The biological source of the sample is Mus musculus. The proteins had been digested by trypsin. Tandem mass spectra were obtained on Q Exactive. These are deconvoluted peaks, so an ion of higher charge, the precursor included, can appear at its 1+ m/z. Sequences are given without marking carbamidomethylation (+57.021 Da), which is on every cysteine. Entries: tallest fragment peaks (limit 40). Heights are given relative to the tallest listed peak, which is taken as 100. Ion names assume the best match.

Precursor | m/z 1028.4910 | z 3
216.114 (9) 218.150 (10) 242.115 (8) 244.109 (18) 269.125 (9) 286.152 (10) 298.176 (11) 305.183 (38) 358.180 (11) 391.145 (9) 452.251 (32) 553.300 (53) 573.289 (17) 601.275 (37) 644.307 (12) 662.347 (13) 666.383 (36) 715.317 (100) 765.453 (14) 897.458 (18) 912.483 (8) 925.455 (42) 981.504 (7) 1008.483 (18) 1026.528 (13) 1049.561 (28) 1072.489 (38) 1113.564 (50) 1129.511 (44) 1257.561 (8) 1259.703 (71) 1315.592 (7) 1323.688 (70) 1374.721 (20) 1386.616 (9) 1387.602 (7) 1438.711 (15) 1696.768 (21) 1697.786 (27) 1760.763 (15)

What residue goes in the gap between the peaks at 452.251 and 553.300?
The observed gap, 101.049, agrees with the residue mass of threonine (T), 101.048.

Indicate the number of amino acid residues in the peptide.
Number of residues: 27.

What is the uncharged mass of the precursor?
3082.451 Da [(m/z − 1.00728) × 3].

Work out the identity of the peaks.
- y2, 218.150
- y3, 305.183
- y4, 452.251
- y5, 553.300
- y6, 666.383
- y7, 765.453
- y8, 912.483
- y9, 1026.528
- y10, 1113.564
- y12²⁺, 662.347
- b2, 286.152
- b4, 601.275
- b5, 715.317
- b7, 925.455
- b8, 1072.489
- b9, 1129.511
- b10, 1315.592
- b15, 1760.763
- y10-CH4SO, 1049.561
- y12-CH4SO, 1259.703
- y13-CH4SO, 1374.721
- b2-NH3, 269.125
- b15-CH4SO, 1696.768
- a7, 897.458
- internal GW-CO, 216.114
- internal GW, 244.109
- internal PLS, 298.176
- internal PLM[Oxidation], 358.180
- internal M[Oxidation]GW, 391.145

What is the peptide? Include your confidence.
ERWENPLM[Oxidation]GWASTADPLSNM[Oxidation]VLTFSAK, 99%